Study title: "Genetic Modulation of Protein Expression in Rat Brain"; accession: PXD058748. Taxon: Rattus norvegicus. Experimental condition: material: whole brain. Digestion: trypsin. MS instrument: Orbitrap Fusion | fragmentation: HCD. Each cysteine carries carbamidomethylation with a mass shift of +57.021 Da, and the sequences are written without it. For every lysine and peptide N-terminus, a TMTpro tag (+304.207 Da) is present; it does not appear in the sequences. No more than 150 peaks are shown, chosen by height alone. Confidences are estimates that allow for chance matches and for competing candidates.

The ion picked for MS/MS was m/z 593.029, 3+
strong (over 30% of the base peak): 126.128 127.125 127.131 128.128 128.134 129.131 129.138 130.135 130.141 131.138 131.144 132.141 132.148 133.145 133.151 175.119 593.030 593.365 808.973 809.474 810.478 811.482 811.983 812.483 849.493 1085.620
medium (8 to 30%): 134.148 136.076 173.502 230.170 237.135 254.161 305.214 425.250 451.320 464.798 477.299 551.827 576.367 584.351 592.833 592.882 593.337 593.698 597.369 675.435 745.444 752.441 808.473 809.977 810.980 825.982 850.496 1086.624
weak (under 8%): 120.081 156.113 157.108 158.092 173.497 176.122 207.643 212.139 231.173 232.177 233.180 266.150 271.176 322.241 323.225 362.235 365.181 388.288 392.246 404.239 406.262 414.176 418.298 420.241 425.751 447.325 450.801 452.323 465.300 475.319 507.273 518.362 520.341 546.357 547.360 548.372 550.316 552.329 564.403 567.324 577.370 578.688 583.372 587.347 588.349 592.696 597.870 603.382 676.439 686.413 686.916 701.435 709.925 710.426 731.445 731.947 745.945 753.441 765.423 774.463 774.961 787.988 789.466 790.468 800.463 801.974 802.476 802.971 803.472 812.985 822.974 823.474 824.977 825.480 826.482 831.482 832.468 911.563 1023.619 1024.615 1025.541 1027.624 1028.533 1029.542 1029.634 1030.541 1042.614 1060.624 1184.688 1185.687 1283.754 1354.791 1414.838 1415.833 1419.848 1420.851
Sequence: TAVVPRPPAPAGALR, 99%
Matched intensity: 64%
Bonds covered: 10 of 14
From protein: Voltage-gated potassium channel subunit beta-3 (Kcnab3, Q63494)
Organism: Rattus norvegicus
Residues whose order the peaks leave open: P5-R6, P8-A9, P10-G12
Peak labels: 126.128 is reporter, 127.125 is reporter, 127.131 is reporter, 128.128 is reporter, 128.134 is reporter, 129.131 is reporter, 129.138 is reporter, 130.135 is reporter, 130.141 is reporter, 131.138 is reporter, 131.144 is reporter, 132.141 is reporter, 132.148 is reporter, 133.145 is reporter, 133.151 is reporter, 134.148 is reporter, 157.108 is y1-H2O, 158.092 is y1-NH3, 175.119 is y1, 176.122 is y1 M+1, 266.150 is int(PPA), 271.176 is y2-NH3, 305.214 is intact tag, 406.262 is b1, 425.250 is y9++, 425.751 is y9++ M+1, 464.798 is b6++, 465.300 is b6++ M+1, 477.299 is b2, 548.372 is a3, 551.827 is y11++, 552.329 is y11++ M+1, 567.324 is y6-NH3, 576.367 is b3, 577.370 is b3 M+1, 584.351 is y6, 593.030 is precursor+++, 593.365 is precursor+++ M+1, 593.698 is precursor+++ M+2, 597.369 is b9++, 597.870 is b9++ M+1, 675.435 is b4, 676.439 is b4 M+1, 686.413 is y14++, 686.916 is y14++ M+1, 709.925 is b12++, 710.426 is b12++ M+1, 745.444 is b13++, 745.945 is b13++ M+1, 752.441 is y8, 753.441 is y8 M+1, 832.468 is y9-NH3, 849.493 is y9, 850.496 is y9 M+1, 911.563 is b6-NH3, 1085.620 is y11-NH3, 1086.624 is y11-NH3 M+1, 1184.688 is y12-NH3, 1185.687 is y12-NH3 M+1, 1283.754 is y13-NH3, 1354.791 is y14-NH3